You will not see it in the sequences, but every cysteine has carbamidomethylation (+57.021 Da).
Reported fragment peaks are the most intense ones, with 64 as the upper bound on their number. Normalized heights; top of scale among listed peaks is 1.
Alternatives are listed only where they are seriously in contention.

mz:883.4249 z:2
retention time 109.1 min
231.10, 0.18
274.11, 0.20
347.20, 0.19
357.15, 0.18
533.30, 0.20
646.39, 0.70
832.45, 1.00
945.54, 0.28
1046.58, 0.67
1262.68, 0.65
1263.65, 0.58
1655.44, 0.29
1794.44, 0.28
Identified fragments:
231.10 → int ET
274.11 → b3
347.20 → y3
357.15 → b4-H2O
533.30 → y5
646.39 → y6
832.45 → y8
945.54 → y9
1046.58 → y10
1262.68 → y12
Proposed peptide: SGETEDTTIADLSVATR
Est. probability: 99%
Modifications: none
Calculated monoisotopic mass: 1764.8378 Da
Precursor error: -1.4 ppm
Matched intensity: 79%
Precursor neutral mass: 1764.835 Da
Residues the ladder does not order: S1-E3, T4-E5, D6-T7, A10-D11, S13-V14, A15-R17

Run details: Digested with trypsin. Instrument = Q Exactive.